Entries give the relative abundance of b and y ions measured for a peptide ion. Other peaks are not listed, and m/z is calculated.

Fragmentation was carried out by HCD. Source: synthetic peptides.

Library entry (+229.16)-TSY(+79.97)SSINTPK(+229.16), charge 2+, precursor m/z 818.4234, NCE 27
473.328 -> 999 y2,
574.376 -> 220 y3,
688.419 -> 220 y4,
331.218 -> 210 b1,
1163.518 -> 150 b8,
1062.471 -> 140 b7,
376.276 -> 130 y1,
948.428 -> 80 b6,
418.250 -> 60 b2,
1305.629 -> 60 y9,
661.280 -> 50 b3,
748.312 -> 50 b4,
835.344 -> 50 b5,
888.535 -> 50 y6,
801.503 -> 40 y5

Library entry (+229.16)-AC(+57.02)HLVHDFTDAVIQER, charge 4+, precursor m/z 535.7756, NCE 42
545.304 -> 999 y4,
531.771 -> 839 b7^2+,
432.220 -> 649 y3,
810.449 -> 629 b5,
711.381 -> 579 b4,
598.297 -> 529 b3,
713.343 -> 500 b10^2+,
175.119 -> 430 y1,
356.194 -> 270 b4^2+,
474.258 -> 260 b6^2+,
644.373 -> 250 y5,
299.652 -> 230 b3^2+,
461.238 -> 190 b2,
304.162 -> 170 y2,
605.305 -> 140 b8^2+,
354.850 -> 130 b7^3+,
405.728 -> 120 b5^2+,
715.410 -> 120 y6,
570.294 -> 100 b13^3+,
830.437 -> 100 y7,
301.207 -> 90 b1,
316.508 -> 80 b6^3+,
748.861 -> 60 b11^2+,
655.829 -> 40 b9^2+,
475.898 -> 30 b10^3+,
597.293 -> 30 y10^2+,
947.508 -> 30 b6,
273.156 -> 20 y4^2+,
931.484 -> 20 y8,
1062.535 -> 20 b7,
403.873 -> 10 b8^3+,
466.246 -> 10 y8^2+

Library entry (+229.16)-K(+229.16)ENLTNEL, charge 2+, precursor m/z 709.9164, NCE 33
644.369 -> 999 b7^2+,
579.848 -> 619 b6^2+,
522.826 -> 420 b5^2+,
472.302 -> 280 b4^2+,
587.428 -> 50 b1,
830.514 -> 50 b3,
943.598 -> 50 b4,
375.187 -> 40 y3,
716.471 -> 40 b2,
1044.645 -> 40 b5,
261.145 -> 20 y2,
476.235 -> 20 y4,
1158.688 -> 20 b6,
132.102 -> 10 y1

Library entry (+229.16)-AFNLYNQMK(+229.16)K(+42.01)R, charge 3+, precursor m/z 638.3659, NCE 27
175.119 -> 999 y1,
675.403 -> 989 b4,
869.989 -> 639 b10^2+,
301.207 -> 529 b1,
562.319 -> 500 b3,
806.945 -> 490 y10^2+,
784.937 -> 380 b9^2+,
619.847 -> 330 y7^2+,
838.466 -> 290 b5,
733.411 -> 270 y9^2+,
448.276 -> 250 b2,
538.316 -> 240 y6^2+,
952.509 -> 150 b6,
345.224 -> 130 y2,
702.482 -> 120 y3,
351.745 -> 110 y3^2+,
417.265 -> 100 y4^2+

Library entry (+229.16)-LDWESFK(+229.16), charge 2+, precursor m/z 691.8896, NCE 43
458.281 -> 999 b2,
376.276 -> 360 y1,
343.254 -> 290 b1,
610.376 -> 290 y3,
773.403 -> 200 b4,
523.344 -> 150 y2,
925.498 -> 140 y5,
644.361 -> 120 b3,
739.419 -> 100 y4,
860.435 -> 80 b5,
1040.525 -> 60 y6,
1007.504 -> 20 b6

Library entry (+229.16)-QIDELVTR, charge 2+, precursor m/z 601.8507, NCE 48
586.340 -> 999 b3,
175.119 -> 679 y1,
358.229 -> 609 b1,
715.382 -> 589 b4,
617.362 -> 240 y5,
471.313 -> 180 b2,
488.319 -> 160 y4,
276.167 -> 150 y2,
375.235 -> 70 y3,
828.466 -> 50 b5,
732.389 -> 40 y6,
845.473 -> 20 y7

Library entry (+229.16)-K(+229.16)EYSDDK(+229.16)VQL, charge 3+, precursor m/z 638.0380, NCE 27
541.300 -> 999 b5^2+,
598.822 -> 837 y8^2+,
716.471 -> 418 b2,
358.747 -> 395 y4^2+,
831.514 -> 349 y5,
826.977 -> 279 b8^2+,
440.271 -> 256 b3^2+,
777.443 -> 116 b7^2+,
1196.636 -> 116 y8,
294.218 -> 93 b1^2+,
260.160 -> 70 y2,
483.787 -> 70 b4^2+

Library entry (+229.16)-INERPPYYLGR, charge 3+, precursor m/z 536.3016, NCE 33
371.724 -> 999 b4^2+,
865.457 -> 869 y7,
433.232 -> 490 y7^2+,
716.893 -> 410 b10^2+,
631.840 -> 400 b8^2+,
768.404 -> 320 y6,
511.283 -> 300 y8^2+,
175.119 -> 290 y1,
508.288 -> 240 y4,
550.309 -> 240 b7^2+,
586.340 -> 230 b3,
688.382 -> 230 b9^2+,
632.825 -> 220 y10^2+,
343.254 -> 200 b1,
457.297 -> 190 b2,
384.706 -> 100 y6^2+,
671.351 -> 100 y5,
345.224 -> 60 y3